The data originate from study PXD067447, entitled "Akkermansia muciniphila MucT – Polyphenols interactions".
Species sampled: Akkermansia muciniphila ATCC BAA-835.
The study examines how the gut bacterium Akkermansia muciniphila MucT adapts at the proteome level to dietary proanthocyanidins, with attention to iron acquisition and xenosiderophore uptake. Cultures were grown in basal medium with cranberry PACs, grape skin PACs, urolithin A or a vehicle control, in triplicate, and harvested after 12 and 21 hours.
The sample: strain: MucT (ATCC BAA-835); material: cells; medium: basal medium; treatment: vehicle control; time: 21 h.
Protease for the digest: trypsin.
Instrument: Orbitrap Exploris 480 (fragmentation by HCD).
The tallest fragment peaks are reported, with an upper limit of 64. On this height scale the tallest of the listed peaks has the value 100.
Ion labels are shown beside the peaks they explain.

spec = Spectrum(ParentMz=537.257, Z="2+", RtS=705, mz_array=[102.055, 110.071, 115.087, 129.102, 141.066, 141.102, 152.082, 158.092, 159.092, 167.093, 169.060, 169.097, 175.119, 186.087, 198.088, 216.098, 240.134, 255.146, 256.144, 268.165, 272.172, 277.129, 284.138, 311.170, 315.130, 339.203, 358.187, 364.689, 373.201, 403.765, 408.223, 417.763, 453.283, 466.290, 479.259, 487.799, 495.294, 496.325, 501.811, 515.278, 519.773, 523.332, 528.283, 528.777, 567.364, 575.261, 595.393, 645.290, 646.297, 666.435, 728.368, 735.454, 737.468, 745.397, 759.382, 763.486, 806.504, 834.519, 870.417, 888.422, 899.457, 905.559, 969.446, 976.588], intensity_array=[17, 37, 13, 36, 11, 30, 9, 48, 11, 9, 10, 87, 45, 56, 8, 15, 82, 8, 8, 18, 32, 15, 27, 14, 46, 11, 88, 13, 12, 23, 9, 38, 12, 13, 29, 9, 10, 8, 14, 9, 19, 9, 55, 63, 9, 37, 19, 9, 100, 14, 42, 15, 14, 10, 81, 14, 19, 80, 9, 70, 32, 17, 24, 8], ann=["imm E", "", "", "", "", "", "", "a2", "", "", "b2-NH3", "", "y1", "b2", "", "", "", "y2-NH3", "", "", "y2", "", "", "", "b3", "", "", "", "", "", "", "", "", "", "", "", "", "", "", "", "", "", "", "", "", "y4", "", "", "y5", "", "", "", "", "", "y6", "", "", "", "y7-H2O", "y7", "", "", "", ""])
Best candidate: NAEIAC[Propionamide]EPR
Confidence: 0.75
Close rivals: other (prob. 0.25)